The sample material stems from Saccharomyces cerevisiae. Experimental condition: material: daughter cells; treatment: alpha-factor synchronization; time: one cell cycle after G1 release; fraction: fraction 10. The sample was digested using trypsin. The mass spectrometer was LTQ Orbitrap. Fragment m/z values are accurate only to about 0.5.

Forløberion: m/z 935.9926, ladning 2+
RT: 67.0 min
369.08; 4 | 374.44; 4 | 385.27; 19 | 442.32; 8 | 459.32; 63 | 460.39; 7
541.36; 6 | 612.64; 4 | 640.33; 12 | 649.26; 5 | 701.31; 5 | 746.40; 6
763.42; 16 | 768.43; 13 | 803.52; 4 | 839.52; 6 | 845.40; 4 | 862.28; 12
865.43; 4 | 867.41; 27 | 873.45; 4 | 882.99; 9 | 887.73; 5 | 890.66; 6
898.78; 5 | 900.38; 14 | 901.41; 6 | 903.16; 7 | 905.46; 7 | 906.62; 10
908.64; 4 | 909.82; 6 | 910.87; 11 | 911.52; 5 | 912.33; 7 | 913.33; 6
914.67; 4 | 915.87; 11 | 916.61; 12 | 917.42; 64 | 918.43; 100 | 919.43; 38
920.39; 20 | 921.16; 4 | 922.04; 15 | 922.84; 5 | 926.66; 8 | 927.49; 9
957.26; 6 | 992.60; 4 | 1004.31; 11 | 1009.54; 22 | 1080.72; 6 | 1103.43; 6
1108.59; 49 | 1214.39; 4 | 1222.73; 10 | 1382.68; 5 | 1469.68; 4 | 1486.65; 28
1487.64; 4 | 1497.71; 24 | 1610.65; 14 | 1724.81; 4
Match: RLDGVVQVAAVNC[+57.0215]DLNK
ID confidence: very strong
Mods: carbamidomethylation on C13
Theoretical neutral mass: 1869.9731 Da
Precursor error: -1.3 ppm
Share of listed intensity explained: 39%
Observed mass: 1869.971 Da
Stretches of unproven order: R1-D3
Annotated peaks: 374.44 y3 | 649.26 y5 | 763.42 y6 | 862.28 y7 | 1004.31 y9 | 1103.43 y10 | 1486.65 y14 | 385.27 b3 | 442.32 b4 | 541.36 b5 | 640.33 b6 | 768.43 b7 | 867.41 b8 | 1009.54 b10 | 1108.59 b11 | 1222.73 b12 | 1382.68 b13 | 1497.71 b14 | 1610.65 b15 | 1724.81 b16 | 746.40 y6-NH3 | 845.40 y7-NH3 | 1214.39 y11-NH3 | 992.60 b10-NH3 | 839.52 a8 | 1487.64 y14+i